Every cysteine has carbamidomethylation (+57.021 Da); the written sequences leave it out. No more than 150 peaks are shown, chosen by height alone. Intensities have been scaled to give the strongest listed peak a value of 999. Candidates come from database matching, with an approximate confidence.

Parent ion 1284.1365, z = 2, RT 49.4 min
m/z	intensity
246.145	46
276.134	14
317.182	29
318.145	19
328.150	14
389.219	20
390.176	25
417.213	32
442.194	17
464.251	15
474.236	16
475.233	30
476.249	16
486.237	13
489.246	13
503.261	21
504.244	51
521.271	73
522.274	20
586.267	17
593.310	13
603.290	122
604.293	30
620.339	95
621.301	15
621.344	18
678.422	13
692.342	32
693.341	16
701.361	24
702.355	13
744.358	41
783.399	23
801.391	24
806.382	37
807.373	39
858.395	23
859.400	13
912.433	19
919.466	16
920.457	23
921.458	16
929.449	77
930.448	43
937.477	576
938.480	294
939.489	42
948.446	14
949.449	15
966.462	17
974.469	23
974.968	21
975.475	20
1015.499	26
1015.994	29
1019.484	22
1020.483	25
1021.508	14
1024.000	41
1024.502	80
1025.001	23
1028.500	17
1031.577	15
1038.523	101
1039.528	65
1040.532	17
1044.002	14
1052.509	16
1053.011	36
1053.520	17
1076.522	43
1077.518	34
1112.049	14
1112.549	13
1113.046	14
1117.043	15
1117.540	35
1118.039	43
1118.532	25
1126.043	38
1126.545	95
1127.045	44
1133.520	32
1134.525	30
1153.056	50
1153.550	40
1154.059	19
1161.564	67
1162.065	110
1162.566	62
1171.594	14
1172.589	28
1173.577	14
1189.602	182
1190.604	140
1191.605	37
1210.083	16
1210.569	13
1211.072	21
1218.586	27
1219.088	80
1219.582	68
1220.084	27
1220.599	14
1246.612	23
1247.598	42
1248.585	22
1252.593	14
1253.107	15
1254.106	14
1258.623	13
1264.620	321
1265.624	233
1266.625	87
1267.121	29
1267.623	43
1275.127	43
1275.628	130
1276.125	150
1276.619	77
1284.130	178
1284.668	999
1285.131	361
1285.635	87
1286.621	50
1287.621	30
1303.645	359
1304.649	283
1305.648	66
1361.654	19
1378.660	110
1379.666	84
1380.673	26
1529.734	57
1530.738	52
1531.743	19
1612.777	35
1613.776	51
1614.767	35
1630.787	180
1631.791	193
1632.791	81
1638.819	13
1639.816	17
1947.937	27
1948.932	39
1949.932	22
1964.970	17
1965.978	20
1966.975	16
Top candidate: MSKQQPTQFINPETPGYVGFANL
Est. probability: 0.99
Mods: none; Elemental formula: C116H175N29O35S; Theoretical neutral mass: 2566.2526 Da; Error: +2.3 ppm; Matched intensity: 73%; Observed mass: 2566.258 Da
Labelled peaks: 246.15 (y2), 317.18 (y3), 464.25 (y4), 521.27 (y5), 620.34 (y6), 783.40 (y7), 937.48 (y9), 1038.52 (y10), 1264.62 (y12), 1378.66 (y13), 1638.82 (y15), 1964.97 (y18), 475.23 (b4), 603.29 (b5), 801.39 (b7), 929.45 (b8), 1076.52 (b9), 1189.60 (b10), 1303.65 (b11), 1529.73 (b13), 1630.79 (b14), 1947.94 (b17), 974.47 (b17(2+)), 1024.00 (b18(2+)), 1052.51 (b19(2+)), 1126.04 (b20(2+)), 1161.56 (b21(2+)), 1218.59 (b22(2+)), 504.24 (y5-NH3), 920.46 (y9-NH3), 1246.61 (y12-H2O), 1247.60 (y12-NH3), 586.27 (b5-NH3), 1171.59 (b10-H2O), 1286.62 (b11-NH3), 692.34 (b12-NH3(2+)), 1612.78 (b14-H2O), 1117.04 (b20-H2O(2+)), 1117.54 (b20-NH3(2+)), 1153.06 (b21-NH3(2+)), 1275.13 (p-H2O(2+)), 1275.63 (p-NH3(2+)), 1284.13 (p(2+)), 276.13 (int. QF), 318.15 (int. PGY), 328.15 (int. PET), 389.22 (int. QFI), 390.18 (int. GFAN), 417.21 (int. PGYV), 442.19 (int. NPET), 474.24 (int. PTQF), 503.26 (int. QFIN), 621.30 (int. PGYVGF), 701.36 (int. PTQFIN), 522.27 (y5+i), 604.29 (b5+i), 621.34 (y6+i), 921.46 (y9-NH3+i), 930.45 (b8+i), 938.48 (y9+i), 939.49 (y9+2i), 974.97 (b17(2+)+i), 975.48 (b17(2+)+2i), 1024.50 (b18(2+)+i), 1025.00 (b18(2+)+2i), 1039.53 (y10+i), 1040.53 (y10+2i), 1053.01 (b19(2+)+i), 1053.52 (b19(2+)+2i), 1077.52 (b9+i), 1118.04 (b20-NH3(2+)+i), 1118.53 (b20-NH3(2+)+2i), 1126.55 (b20(2+)+i), 1127.05 (b20(2+)+2i), 1153.55 (b21-NH3(2+)+i), 1154.06 (b21-NH3(2+)+2i), 1162.07 (b21(2+)+i), 1162.57 (b21(2+)+2i), 1190.60 (b10+i), 1191.61 (b10+2i), 1265.62 (y12+i), 1266.63 (y12+2i), 1267.62 (y12+3i), 1276.13 (p-NH3(2+)+i), 1276.62 (p-NH3(2+)+2i), 1287.62 (b11-NH3+i), 1304.65 (b11+i), 1305.65 (b11+2i), 1379.67 (y13+i), 1380.67 (y13+2i), 1530.74 (b13+i), 1531.74 (b13+2i), 1613.78 (b14-H2O+i), 1614.77 (b14-H2O+2i), 1631.79 (b14+i), 1632.79 (b14+2i), 1639.82 (y15+i), 1948.93 (b17+i), 1949.93 (b17+2i), 1965.98 (y18+i), 1966.98 (y18+2i)

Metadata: The sample: run type: standard. The data were collected using HCD fragmentation. These are synthetic peptides, not a digest.